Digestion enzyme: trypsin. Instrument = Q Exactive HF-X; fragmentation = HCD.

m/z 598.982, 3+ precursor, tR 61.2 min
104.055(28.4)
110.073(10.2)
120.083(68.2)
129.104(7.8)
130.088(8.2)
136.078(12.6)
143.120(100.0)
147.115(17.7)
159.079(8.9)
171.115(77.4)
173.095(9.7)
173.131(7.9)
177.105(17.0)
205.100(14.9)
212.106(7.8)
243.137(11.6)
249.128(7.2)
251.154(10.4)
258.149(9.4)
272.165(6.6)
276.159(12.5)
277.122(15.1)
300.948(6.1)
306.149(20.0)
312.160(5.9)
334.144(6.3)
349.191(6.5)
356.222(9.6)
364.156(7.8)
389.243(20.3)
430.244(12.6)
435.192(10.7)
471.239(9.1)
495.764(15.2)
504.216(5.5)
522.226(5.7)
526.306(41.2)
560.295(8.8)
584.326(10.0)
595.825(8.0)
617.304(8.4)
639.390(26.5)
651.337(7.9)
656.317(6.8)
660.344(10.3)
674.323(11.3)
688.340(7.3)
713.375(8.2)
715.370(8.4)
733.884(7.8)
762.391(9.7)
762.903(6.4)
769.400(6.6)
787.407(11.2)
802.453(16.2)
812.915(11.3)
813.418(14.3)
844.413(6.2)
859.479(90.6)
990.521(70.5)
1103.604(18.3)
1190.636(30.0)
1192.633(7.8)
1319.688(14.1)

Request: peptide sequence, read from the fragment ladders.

Taking the precursor at m/z 598.982 with its charge of 3+, we get a neutral mass of 1793.924 Da.

From a start of water plus a proton (19.018), the y ions read from the C-terminal end:
y1 147.115: +128.097 = K
y2 276.159: +129.044 = E
y3 389.243: +113.084 = L/I
y4 526.306: +137.063 = H
y5 639.390: +113.084 = L/I
y6 802.453: +163.063 = Y
y7 859.479: +57.026 = G
y8 990.521: +131.042 = M
y9 1103.604: +113.083 = L/I
y10 1190.636: +87.032 = S
y11 1319.688: +129.052 = E
Final y -> MH+: 475.24 = a stretch of undetermined residues

Series: b; read from: N-terminus; start: a proton (1.007):
b2 171.115: +170.108 = tentatively A + V, or G + L/I, order unknown
b3 272.165: +101.050 = T

Across the two ladders, b 272.165 to the complement of y 1319.688: 204.09 = tentatively F + G, order unknown

Result: {170.108}T{204.09}ESLMGYLHLEK, incomplete where a mass is shown. I and L are not distinguished.

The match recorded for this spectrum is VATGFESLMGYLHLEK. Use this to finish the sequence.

The gap of 170.108 is VA, calculated 170.106.
The gap of 204.09 is GF, calculated 204.090.
Whole peptide: calculated 1793.902 Da, measured 1793.924.

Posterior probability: 99%
Labelled peaks: 143.120 (a2), 859.479 (y7), 171.115 (b2), 990.521 (y8), 120.083 (imm(F)), 526.306 (y4), 1190.636 (y10), 104.055 (imm(M)), 639.390 (y5), 389.243 (y3), 306.149 (int TGF), 1103.604 (y9), 147.115 (y1), 177.105 (int GF-CO), 802.453 (y6), 495.764 (y8 2+), 277.122 (int FE), 205.100 (int GF), 813.418 (y14 2+ isotope), 1319.688 (y11), 136.078 (imm(Y)), 430.244 (y7 2+), 276.159 (y2), 243.137 (int LE), 674.323 (b7-H2O), 812.915 (y14 2+), 787.407 (b8-H2O), 435.192 (int TGFE), 251.154 (int LH), 660.344 (y11 2+), 110.073 (imm(H)), 762.391 (y13 2+), 173.095 (int AT), 258.149 (y2-H2O), 471.239 (int GYLH), 159.079 (int TG), 130.088 (y1-NH3), 595.825 (y10 2+), 651.337 (y11-H2O 2+), 733.884 (y12 2+), 364.156 (int FES), 129.104 (y1-H2O), 249.128 (int FE-CO), 272.165 (b3), 334.144 (int GFE)